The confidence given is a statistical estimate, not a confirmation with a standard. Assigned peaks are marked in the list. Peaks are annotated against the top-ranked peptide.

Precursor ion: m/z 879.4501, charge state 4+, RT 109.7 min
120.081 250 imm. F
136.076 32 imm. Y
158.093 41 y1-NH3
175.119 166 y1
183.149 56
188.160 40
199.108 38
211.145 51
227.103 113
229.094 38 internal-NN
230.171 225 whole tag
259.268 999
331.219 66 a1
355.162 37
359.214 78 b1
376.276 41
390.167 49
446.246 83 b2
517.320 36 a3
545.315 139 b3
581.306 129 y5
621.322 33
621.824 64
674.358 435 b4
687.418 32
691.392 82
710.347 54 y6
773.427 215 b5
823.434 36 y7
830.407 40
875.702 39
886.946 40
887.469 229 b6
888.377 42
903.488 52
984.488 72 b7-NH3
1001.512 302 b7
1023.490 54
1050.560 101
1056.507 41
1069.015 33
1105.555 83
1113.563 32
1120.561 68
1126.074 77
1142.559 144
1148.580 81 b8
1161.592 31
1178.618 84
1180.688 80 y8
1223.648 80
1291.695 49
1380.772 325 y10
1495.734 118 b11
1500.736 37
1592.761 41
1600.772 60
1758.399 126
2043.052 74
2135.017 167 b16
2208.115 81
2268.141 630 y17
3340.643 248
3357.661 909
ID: [TMT6plex]-ESVEVNNFVPEYLTFDAEK[TMT6plex]LEGTFTR and a sodium ion in place of a proton (+21.982 Da), position not fixed by the fragments
Match probability: 0.90
Observed mass: 3513.771 Da

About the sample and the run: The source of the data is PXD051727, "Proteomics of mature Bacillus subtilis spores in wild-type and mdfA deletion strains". Taxonomy: Bacillus subtilis PY79. Sample details: strain: PY79; material: mature spores; extract: high pH reversed-phase peptide fraction; fraction: 4. Cleaved with trypsin. Source instrument: Orbitrap Fusion.